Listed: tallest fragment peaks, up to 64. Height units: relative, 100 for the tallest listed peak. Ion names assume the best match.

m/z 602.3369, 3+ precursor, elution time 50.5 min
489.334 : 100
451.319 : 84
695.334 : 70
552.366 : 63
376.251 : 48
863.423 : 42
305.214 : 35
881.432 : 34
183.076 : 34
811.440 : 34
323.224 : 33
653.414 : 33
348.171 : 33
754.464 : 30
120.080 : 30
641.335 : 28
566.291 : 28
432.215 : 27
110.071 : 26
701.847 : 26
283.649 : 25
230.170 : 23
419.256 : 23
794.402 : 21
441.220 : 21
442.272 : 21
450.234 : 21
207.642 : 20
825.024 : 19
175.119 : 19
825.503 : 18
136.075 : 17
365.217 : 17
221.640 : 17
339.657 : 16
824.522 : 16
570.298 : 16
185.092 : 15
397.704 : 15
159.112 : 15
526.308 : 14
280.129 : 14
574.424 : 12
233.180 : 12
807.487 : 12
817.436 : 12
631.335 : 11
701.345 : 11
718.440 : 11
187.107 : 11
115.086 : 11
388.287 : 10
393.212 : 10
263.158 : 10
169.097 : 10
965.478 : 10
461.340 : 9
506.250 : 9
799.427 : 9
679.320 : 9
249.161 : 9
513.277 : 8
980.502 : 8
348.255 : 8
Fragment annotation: 451.319 [y1 +K[TMTpro]], 552.366 [y2 +T], 653.414 [y3 +T], 754.464 [y4 +T], 825.503 [y5 +A], 419.256 [b1 +[TMTpro]-N], 566.291 [b2 +M[Oxidation]], 695.334 [b3 +E], 794.402 [b4 +V], 881.432 [b5 +S], 980.502 [b6 +V], 807.487 [y5-H2O], 631.335 [b3-CH4SO], 817.436 [b5-CH4SO], 863.423 [b5-H2O], 305.214 [tag ion]
Peptide candidates:
  [TMTpro]-NM[Oxidation]EVSVATTTK[TMTpro]	99%
Modifications: a TMTpro tag on the N-terminus, oxidation on M2 and a TMTpro tag on K11
Matched intensity: 36%
Bonds covered: 10 of 10
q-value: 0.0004
Protein match: Apolipoprotein B-100 (APOB, P04114)
Residues: 3420-3430
Taxon: Homo sapiens
Measured neutral mass: 1803.989 Da
Order not fixed by the main ion series: none

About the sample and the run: This one is from Homo sapiens. enzyme=trypsin. The measurements used Orbitrap Exploris 480 as the mass spectrometer and HCD for fragmentation.